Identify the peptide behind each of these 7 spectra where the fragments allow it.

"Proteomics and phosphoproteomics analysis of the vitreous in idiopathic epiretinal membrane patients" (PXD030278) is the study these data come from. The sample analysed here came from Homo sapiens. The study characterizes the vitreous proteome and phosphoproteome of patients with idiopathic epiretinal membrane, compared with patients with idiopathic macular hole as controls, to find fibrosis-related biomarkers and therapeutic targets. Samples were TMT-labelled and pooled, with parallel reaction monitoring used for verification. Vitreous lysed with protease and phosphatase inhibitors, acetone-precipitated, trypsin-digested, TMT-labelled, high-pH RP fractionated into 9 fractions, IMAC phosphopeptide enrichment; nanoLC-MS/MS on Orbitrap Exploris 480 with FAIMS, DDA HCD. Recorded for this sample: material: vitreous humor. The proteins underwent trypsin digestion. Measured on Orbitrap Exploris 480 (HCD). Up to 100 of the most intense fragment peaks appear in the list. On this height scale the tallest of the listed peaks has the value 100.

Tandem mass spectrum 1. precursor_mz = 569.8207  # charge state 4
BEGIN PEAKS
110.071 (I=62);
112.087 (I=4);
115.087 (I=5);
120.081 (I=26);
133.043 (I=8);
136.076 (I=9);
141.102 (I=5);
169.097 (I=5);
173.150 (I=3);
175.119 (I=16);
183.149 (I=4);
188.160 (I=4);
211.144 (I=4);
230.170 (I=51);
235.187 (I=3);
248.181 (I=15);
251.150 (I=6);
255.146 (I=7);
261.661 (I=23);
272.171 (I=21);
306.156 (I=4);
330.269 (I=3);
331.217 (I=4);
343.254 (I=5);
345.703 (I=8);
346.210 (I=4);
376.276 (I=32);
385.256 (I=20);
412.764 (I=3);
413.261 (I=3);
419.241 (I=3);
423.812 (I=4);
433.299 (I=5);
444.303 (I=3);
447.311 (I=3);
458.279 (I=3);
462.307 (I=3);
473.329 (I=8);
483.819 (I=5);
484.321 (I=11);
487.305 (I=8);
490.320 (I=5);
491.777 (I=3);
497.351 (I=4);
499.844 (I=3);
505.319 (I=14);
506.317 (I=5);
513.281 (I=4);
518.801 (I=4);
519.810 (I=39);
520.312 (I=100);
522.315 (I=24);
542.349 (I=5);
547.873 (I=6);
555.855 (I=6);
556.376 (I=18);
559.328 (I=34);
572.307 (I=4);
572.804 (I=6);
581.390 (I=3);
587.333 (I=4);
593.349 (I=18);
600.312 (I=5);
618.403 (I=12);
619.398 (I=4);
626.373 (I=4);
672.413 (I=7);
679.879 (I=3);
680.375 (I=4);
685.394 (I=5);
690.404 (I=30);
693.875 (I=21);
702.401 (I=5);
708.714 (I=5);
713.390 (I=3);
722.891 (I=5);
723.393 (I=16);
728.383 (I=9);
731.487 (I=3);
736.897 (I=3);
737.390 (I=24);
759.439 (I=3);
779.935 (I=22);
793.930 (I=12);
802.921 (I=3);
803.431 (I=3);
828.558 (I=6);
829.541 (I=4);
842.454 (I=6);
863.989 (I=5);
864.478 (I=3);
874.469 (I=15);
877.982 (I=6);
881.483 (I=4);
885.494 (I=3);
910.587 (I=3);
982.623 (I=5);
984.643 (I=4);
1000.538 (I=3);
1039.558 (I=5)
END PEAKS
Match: [TMT6plex]-TLDISN[Deamidated]NRLESLPAHLPR
Probability: 0.85
Runners-up: [TMT6plex]-TLDISNN[Deamidated]RLESLPAHLPR (confidence 0.15)
Too few site-determining ions to place the modification firmly.
What each peak is (best match):
ion	m/z
y1 +R	175.119
y2 +P	272.171
y3 +L	385.256
y4 +H	522.315
y4^2+	261.661
y5 +A	593.349
y6 +P	690.404
y6^2+	345.703
y14^2+	802.921
b1 +[TMT6plex]-T	331.217
b2 +L	444.303
b3 +D	559.328
b4 +I	672.413
b5 +S	759.439
b6 +N[Deamidated]	874.469
b8^2+ +NR	572.804
b10^2+ +LE	693.875
b11^2+ +S	737.390
b12^2+ +L	793.930
b13^2+ +P	842.454
b14^2+ +A	877.982
y2-17	255.146
b11-18^2+	728.383
internal-PAH	306.156
internal-LPAH	419.241
immonium H	110.071
immonium R-17	112.087
intact tag	230.170

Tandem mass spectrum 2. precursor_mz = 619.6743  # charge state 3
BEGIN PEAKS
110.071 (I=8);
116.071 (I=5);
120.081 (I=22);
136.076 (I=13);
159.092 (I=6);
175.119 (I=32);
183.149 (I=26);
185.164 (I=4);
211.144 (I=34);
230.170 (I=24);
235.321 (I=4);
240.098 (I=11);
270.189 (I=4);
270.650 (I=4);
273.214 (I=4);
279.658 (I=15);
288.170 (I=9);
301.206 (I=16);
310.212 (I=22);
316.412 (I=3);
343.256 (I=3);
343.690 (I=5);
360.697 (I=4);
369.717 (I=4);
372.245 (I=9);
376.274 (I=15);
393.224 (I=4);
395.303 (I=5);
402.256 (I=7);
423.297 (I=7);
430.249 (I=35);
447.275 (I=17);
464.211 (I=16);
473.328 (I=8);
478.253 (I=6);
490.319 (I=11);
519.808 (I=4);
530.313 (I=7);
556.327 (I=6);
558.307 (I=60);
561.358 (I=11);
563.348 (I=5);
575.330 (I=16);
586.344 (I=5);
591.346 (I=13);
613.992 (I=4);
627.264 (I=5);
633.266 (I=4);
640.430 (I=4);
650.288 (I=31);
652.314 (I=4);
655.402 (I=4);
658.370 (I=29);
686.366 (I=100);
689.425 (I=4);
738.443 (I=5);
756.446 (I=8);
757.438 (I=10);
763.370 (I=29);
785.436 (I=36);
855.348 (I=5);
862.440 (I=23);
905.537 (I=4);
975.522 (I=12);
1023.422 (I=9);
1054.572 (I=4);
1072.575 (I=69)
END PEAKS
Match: [TMT6plex]-AEQQVPLVLWSSDR
Probability: 0.99
What each peak is:
ion	m/z
y1 +R	175.119
y4 +SSD	464.211
y5 +W	650.288
y6 +L	763.370
y7 +V	862.440
y8 +L	975.522
y9 +P	1072.575
b1 +[TMT6plex]-A	301.206
b2 +E	430.249
b3 +Q	558.307
b4 +Q	686.366
b5 +V	785.436
y5-17	633.266
y9-18	1054.572
a1	273.214
a2	402.256
a3	530.313
a4	658.370
a5	757.438
precursor-17^3+	613.992
internal-PL-28	183.149
internal-PL	211.144
internal-VPL	310.212
internal-PLVL	423.297
immonium W	159.092
intact tag	230.170

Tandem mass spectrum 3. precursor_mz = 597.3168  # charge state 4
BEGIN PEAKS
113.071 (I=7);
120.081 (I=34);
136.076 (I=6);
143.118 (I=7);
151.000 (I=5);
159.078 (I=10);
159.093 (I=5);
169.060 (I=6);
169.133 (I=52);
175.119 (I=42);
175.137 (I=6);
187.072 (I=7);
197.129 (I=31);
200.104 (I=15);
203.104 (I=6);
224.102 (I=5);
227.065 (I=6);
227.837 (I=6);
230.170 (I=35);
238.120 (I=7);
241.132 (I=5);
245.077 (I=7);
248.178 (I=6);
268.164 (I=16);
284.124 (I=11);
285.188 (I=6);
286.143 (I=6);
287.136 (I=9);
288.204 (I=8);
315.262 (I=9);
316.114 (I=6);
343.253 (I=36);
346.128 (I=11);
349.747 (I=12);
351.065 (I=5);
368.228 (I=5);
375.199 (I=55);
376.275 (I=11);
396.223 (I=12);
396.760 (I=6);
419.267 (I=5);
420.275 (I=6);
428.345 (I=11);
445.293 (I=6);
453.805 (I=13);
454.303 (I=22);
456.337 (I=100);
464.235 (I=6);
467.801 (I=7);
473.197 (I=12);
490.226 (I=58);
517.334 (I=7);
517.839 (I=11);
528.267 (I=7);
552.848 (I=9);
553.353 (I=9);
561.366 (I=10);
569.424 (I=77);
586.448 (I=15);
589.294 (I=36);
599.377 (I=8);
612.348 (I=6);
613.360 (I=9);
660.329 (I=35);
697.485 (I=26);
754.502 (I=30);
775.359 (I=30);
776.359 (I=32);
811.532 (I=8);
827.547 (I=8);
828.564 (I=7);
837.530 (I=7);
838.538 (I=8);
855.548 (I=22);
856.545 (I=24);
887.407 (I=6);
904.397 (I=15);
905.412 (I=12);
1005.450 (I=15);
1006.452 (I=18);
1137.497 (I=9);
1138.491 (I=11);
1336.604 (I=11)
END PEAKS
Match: [TMT6plex]-ILLQGTPVAQMTEDAVDAER
Probability: 0.99
What each peak is:
ion	m/z
y1 +R	175.119
y3 +AE	375.199
y4 +D	490.226
y5 +V	589.294
y6 +A	660.329
y7 +D	775.359
y8 +E	904.397
y9 +T	1005.450
b1 +[TMT6plex]-I	343.253
b2 +L	456.337
b3 +L	569.424
b4 +Q	697.485
b5 +G	754.502
b6 +T	855.548
y2-17	287.136
y4-17	473.197
y5-18^2+	286.143
b6-18	837.530
a1	315.262
a2	428.345
internal-GT	159.078
internal-PV-28	169.133
internal-DA	187.072
internal-PV	197.129
internal-AQ	200.104
internal-ED-18	227.065
internal-ED	245.077
internal-PVA	268.164
internal-EDA	316.114
internal-PVAQ	396.223
intact tag	230.170
b6 13C	856.545
y9 13C	1006.452

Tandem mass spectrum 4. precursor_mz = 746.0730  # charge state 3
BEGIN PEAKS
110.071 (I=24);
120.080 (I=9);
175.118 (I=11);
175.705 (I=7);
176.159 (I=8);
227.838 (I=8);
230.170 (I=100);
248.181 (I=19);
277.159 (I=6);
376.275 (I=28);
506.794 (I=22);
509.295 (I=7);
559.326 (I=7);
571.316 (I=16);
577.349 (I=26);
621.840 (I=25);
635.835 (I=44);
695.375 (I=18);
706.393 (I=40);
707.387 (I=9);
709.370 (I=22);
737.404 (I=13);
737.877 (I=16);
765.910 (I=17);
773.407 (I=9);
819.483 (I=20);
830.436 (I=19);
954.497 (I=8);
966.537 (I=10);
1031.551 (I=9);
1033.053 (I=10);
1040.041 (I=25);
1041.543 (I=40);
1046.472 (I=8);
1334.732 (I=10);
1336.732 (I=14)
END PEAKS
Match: [TMT6plex]-VNK[TMT6plex]DD[Dehydrated]EEFIESNK[TMT6plex]
Probability: 0.45
Runners-up: [TMT6plex]-VNK[TMT6plex]D[Dehydrated]DEEFIESNK[TMT6plex] (confidence 0.40); something else (confidence 0.15)
Too few site-determining ions to place the modification firmly.
What each peak is (best match):
ion	m/z
y1 +K[TMT6plex]	376.275
y3 +SN	577.349
y4 +E	706.393
y5 +I	819.483
y6 +F	966.537
y12^2+	954.497
b5^2+	506.794
b6^2+ +E	571.316
b7^2+ +E	635.835
b8^2+ +F	709.370
b9^2+ +I	765.910
b10^2+ +E	830.436
immonium F	120.080
intact tag	230.170

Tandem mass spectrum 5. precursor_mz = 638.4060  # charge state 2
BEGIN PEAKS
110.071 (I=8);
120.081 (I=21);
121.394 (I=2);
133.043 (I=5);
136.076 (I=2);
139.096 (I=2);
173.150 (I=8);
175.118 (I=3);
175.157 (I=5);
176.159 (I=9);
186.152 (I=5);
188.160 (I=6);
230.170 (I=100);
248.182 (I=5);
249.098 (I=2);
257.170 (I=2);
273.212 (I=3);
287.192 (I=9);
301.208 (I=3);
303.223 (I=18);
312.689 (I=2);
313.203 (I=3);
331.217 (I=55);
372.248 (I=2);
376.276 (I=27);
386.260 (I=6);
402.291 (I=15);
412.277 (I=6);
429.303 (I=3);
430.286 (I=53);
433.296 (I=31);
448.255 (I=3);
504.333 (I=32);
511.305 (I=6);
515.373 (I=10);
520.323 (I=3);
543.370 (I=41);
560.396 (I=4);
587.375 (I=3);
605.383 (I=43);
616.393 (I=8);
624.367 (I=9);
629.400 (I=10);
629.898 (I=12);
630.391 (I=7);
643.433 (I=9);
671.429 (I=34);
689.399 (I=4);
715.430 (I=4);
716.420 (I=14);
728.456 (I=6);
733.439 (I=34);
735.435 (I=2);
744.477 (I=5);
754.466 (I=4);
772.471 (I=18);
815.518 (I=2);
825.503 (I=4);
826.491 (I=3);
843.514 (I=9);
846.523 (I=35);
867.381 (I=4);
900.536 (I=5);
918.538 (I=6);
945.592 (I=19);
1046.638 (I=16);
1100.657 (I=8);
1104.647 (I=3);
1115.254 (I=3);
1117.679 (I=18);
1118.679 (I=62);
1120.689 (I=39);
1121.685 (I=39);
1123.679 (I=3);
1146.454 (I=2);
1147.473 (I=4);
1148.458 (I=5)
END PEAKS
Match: [TMT6plex]-TVLQTAGK[TMT6plex]
Probability: 0.99
What each peak is:
ion	m/z
y1 +K[TMT6plex]	376.276
y2 +G	433.296
y3 +A	504.333
y4 +T	605.383
y5 +Q	733.439
y6 +L	846.523
y7 +V	945.592
b1 +[TMT6plex]-T	331.217
b2 +V	430.286
b3 +L	543.370
b4 +Q	671.429
b5 +T	772.471
b6 +A	843.514
b7 +G	900.536
y4-18	587.375
y5-18	715.430
y5-17	716.420
b2-18	412.277
b5-18	754.466
b6-18	825.503
b6-17	826.491
a1	303.223
a2	402.291
a3	515.373
a4	643.433
a5	744.477
a6	815.518
precursor-18^2+	629.400
precursor-17^2+	629.898
intact tag	230.170

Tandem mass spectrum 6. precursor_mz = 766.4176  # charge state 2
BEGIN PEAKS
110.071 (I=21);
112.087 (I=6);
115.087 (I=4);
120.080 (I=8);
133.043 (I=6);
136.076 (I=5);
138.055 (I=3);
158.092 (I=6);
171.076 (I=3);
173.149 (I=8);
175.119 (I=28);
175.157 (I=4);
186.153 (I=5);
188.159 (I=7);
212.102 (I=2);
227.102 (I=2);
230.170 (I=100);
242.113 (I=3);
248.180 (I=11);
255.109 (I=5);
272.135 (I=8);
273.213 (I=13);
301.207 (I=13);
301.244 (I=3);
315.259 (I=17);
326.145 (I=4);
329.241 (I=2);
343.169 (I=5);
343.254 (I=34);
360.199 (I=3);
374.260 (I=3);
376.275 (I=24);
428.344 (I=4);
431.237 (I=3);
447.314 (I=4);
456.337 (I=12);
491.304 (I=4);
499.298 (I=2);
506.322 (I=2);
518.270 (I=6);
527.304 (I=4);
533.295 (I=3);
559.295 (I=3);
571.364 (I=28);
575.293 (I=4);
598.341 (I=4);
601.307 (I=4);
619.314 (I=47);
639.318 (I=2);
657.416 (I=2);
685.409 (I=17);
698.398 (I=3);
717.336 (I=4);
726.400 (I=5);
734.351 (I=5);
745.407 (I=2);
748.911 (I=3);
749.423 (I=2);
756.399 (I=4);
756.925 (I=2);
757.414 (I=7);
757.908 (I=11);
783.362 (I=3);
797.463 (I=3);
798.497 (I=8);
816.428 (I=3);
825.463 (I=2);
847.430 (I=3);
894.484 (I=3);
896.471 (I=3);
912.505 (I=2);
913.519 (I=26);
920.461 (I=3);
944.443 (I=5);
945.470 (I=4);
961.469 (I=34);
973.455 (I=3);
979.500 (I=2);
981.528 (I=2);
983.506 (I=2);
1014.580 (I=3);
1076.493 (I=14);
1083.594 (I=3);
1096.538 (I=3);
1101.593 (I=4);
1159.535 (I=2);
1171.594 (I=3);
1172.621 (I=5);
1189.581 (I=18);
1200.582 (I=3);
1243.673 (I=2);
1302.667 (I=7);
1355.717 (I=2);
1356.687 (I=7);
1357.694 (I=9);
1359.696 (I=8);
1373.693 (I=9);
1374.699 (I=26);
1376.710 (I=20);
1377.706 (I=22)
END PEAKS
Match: [TMT6plex]-LIDNLDTSAANR
Probability: 0.99
What each peak is:
ion	m/z
y1 +R	175.119
y3 +AN	360.199
y4 +A	431.237
y5 +S	518.270
y6 +T	619.314
y7 +D	734.351
y8 +L	847.430
y9 +N	961.469
y10 +D	1076.493
y11 +I	1189.581
b1 +[TMT6plex]-L	343.254
b2 +I	456.337
b3 +D	571.364
b4 +N	685.409
b5 +L	798.497
b6 +D	913.519
b7 +T	1014.580
b8 +S	1101.593
b9 +A	1172.621
b10 +A	1243.673
b11 +N	1357.694
y1-17	158.092
y2-17	272.135
y3-17	343.169
y6-18	601.307
y9-17	944.443
b8-18	1083.594
a1	315.259
a2	428.344
a4	657.416
precursor-18^2+	757.414
precursor-17^2+	757.908
immonium R-17	112.087
intact tag	230.170

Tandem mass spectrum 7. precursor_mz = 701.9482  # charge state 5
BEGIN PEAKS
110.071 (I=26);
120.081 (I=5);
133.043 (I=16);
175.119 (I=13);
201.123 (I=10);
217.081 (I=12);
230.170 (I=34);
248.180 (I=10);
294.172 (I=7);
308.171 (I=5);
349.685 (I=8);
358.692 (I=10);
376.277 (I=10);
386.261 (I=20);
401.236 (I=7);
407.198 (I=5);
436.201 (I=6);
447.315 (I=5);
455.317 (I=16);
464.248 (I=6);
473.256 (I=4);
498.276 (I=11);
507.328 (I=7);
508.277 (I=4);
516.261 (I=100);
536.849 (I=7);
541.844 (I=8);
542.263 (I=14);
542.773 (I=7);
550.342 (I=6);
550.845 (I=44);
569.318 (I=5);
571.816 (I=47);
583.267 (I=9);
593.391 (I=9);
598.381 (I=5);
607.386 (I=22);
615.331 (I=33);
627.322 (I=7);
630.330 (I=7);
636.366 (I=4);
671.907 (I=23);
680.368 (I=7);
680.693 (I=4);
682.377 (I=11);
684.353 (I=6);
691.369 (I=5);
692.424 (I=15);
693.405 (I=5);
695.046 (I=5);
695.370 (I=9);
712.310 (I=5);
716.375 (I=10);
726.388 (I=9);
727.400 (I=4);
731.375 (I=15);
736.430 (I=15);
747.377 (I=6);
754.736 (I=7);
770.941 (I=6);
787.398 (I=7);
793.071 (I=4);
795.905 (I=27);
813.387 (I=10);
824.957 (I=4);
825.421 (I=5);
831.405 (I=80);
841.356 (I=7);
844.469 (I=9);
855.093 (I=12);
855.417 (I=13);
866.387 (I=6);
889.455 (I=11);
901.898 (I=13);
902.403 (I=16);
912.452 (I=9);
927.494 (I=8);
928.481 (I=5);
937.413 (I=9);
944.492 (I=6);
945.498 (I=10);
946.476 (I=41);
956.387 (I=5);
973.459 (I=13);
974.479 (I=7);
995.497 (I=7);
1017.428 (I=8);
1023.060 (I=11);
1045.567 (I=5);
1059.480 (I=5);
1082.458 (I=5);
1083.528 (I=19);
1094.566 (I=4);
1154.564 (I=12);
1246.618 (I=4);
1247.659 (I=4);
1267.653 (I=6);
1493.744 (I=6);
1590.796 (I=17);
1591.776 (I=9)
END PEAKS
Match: [TMT6plex]-K[TMT6plex]QLGAGSIEEC[Carbamidomethyl]AAK[TMT6plex]C[Carbamidomethyl]EEDEEFTC[Carbamidomethyl]R at M+1
Probability: 0.99
What each peak is:
ion	m/z
y1 +R	175.119
y3 +TC[Carbamidomethyl]	436.201
y4 +F	583.267
y5 +E	712.310
y6 +E	841.356
y7 +D	956.387
y11^2+	866.387
y12^2+ +A	901.898
y13^2+ +A	937.413
y14^2+ +C[Carbamidomethyl]	1017.428
b6^2+	507.328
b7^2+ +S	550.845
b8^2+ +I	607.386
b9^2+ +E	671.907
b10^2+ +E	736.430
b7-18^2+	541.844
b8-18^2+	598.381
immonium F	120.081
immonium C(cam)	133.043
intact tag	230.170
y12^2+ 13C	902.403